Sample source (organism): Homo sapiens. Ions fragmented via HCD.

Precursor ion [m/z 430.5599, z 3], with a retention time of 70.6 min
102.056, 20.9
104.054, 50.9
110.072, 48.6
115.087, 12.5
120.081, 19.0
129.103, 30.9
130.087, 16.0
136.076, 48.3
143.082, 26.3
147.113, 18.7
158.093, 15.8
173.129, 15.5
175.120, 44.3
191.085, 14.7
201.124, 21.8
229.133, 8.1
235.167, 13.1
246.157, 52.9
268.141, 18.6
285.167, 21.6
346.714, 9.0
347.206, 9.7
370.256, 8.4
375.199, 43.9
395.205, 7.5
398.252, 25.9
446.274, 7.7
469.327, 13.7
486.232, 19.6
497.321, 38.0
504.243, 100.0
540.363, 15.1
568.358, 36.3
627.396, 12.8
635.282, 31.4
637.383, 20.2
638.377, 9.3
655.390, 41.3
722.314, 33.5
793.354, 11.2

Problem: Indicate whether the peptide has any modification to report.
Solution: None.

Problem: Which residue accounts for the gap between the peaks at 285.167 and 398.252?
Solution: Gap: 113.085 | Match: leucine or isoleucine (L/I) | Residue mass: 113.084

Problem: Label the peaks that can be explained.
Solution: E immonium = 102.056, M immonium = 104.054, y1-17 = 158.093, y1 = 175.120, y2-17 = 229.133, y2 = 246.157, b2-17 = 268.141, b2 = 285.167, a3 = 370.256, y3 = 375.199, b3 = 398.252, a4 = 469.327, y4-18 = 486.232, b4 = 497.321, y4 = 504.243, a5 = 540.363, b5 = 568.358, a6 = 627.396, y5 = 635.282, b6-18 = 637.383, b6 = 655.390, y6 = 722.314, y7 = 793.354

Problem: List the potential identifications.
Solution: QRLVASMEEAR
Reliability: very high

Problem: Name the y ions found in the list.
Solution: y1, y2, y3, y4, y5, y6 and y7.

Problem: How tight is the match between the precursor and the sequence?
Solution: Error +1.6 ppm vs. calculated m/z 430.5592.

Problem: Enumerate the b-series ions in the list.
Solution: b2, b3, b4, b5 and b6.

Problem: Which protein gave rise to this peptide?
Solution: Plectin (PLEC, Q15149), residues 2683 to 2693.